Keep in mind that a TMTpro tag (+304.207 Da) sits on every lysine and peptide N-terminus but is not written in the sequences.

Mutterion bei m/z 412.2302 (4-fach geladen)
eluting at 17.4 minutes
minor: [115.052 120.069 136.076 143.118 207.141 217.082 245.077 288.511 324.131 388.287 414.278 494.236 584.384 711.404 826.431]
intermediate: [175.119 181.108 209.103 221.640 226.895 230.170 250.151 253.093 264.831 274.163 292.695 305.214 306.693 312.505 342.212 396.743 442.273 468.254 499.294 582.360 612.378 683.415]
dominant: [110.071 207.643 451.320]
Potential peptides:
1) HGLAHDEMK (firm)
Calculated mass: 1644.8903 Da
Explained intensity: 71%
Bonds covered: 8 of 8
Protein match: Thyroid hormone receptor-associated protein 3 (THRAP3, Q9Y2W1)
Protein's organism: Homo sapiens
Observed mass: 1644.892 Da
Residues whose order the peaks leave open: none
Peak labels: {"451.320": "y1", "582.360": "y2", "711.404": "y3", "826.431": "y4", "442.273": "b1", "221.640": "b1(2+)", "499.294": "b2", "250.151": "b2(2+)", "612.378": "b3", "306.693": "b3(2+)", "683.415": "b4", "342.212": "b4(2+)", "274.163": "b5(3+)", "468.254": "b6(2+)", "312.505": "b6(3+)", "414.278": "a1", "584.384": "a3", "181.108": "internal-AH-28", "209.103": "internal-AH", "217.082": "internal-DE-28", "245.077": "internal-DE", "253.093": "internal-HD", "324.131": "internal-AHD", "110.071": "H immonium", "305.214": "whole tag"}

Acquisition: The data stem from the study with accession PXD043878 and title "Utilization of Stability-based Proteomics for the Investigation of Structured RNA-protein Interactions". Biological source: Homo sapiens. Recorded for this sample: strain: LNCaP; material: nuclear lysate. Proteins were cut into peptides with trypsin. Measured on Orbitrap Exploris 480 (HCD).